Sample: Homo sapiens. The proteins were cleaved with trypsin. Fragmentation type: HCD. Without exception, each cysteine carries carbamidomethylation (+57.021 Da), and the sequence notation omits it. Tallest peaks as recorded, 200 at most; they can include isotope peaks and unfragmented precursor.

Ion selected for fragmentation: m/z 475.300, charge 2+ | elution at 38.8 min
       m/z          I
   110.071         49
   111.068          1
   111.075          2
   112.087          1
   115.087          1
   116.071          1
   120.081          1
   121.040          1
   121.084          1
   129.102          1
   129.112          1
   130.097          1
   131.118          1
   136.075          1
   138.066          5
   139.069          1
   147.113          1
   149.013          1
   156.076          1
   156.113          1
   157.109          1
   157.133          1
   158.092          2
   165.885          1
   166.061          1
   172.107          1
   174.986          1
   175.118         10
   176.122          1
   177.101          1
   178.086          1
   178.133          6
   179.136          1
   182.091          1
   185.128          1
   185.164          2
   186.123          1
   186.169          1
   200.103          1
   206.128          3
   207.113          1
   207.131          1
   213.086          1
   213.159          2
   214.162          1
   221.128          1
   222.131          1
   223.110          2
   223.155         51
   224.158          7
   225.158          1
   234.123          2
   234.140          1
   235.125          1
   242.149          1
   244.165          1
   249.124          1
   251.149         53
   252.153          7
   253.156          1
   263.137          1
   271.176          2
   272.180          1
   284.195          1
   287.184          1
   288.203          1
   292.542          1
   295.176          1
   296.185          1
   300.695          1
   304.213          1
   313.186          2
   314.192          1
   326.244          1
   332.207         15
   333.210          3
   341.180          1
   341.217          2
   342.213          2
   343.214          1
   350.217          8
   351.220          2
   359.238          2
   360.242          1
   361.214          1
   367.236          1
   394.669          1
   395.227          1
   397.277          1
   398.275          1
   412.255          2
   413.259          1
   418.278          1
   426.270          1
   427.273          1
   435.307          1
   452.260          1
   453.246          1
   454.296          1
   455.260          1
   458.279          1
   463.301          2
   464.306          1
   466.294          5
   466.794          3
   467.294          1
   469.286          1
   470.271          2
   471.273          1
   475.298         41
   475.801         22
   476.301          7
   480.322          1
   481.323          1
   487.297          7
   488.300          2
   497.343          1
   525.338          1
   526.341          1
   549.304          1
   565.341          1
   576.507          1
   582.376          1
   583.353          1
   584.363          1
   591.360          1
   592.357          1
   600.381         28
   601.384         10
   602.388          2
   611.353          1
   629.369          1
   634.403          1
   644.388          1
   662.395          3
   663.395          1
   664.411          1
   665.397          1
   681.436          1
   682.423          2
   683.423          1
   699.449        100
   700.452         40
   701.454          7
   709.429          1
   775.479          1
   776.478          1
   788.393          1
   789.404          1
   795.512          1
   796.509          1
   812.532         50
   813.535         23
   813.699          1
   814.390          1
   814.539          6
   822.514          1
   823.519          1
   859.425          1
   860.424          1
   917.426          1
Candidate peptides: {"HLVLQALR": "firm, 99%"}
Mods: none; Elemental formula: C43H76N14O10; Calculated mass: 948.5869 Da; Cleavages seen: 7 of 7; Source protein: Acyl-coenzyme A synthetase ACSM5, mitochondrial (ACSM5, Q6NUN0); Order taken from the database: none
Matched peaks:
- 110.071: imm H
- 111.075: imm H M+1
- 112.087: imm R-NH3
- 129.112: imm R
- 157.109: y1-H2O
- 157.133: AL-CO internal
- 158.092: y1-NH3
- 172.107: QA-CO internal
- 175.118: y1
- 176.122: y1 M+1
- 185.128: AL internal
- 185.164: LV-CO internal
- 186.169: LV-CO internal M+1
- 200.103: QA internal
- 213.159: LV internal
- 214.162: LV internal M+1
- 223.155: a2
- 224.158: a2 M+1
- 242.149: LQ internal
- 251.149: b2
- 252.153: b2 M+1
- 253.156: b2 M+2
- 271.176: y2-NH3
- 272.180: y2-NH3 M+1
- 288.203: y2
- 296.185: b5²⁺
- 300.695: y5²⁺
- 313.186: LQA internal
- 314.192: LQA internal M+1
- 326.244: LVL internal
- 332.207: b3-H2O
- 333.210: b3-H2O M+1
- 341.217: VLQ internal
- 342.213: y3-NH3
- 343.214: y3-NH3 M+1
- 350.217: b3
- 351.220: b3 M+1
- 359.238: y3
- 360.242: y3 M+1
- 412.255: VLQA internal
- 413.259: VLQA internal M+1
- 426.270: LQAL internal
- 427.273: LQAL internal M+1
- 435.307: a4
- 463.301: b4
- 464.306: b4 M+1
- 466.294: parent-H2O²⁺
- 466.794: parent-H2O²⁺ M+1
- 467.294: parent-H2O²⁺ M+2
- 469.286: y4-H2O
- 470.271: y4-NH3
- 471.273: y4-NH3 M+1
- 475.298: parent²⁺
- 475.801: parent²⁺ M+1
- 476.301: parent²⁺ M+2
- 487.297: y4
- 488.300: y4 M+1
- 583.353: y5-NH3
- 591.360: b5
- 600.381: y5
- 601.384: y5 M+1
- 602.388: y5 M+2
- 634.403: a6
- 644.388: b6-H2O
- 662.395: b6
- 663.395: b6 M+1
- 682.423: y6-NH3
- 683.423: y6-NH3 M+1
- 699.449: y6
- 700.452: y6 M+1
- 701.454: y6 M+2
- 775.479: b7
- 776.478: b7 M+1
- 795.512: y7-NH3
- 796.509: y7-NH3 M+1
- 812.532: y7
- 813.535: y7 M+1
- 814.539: y7 M+2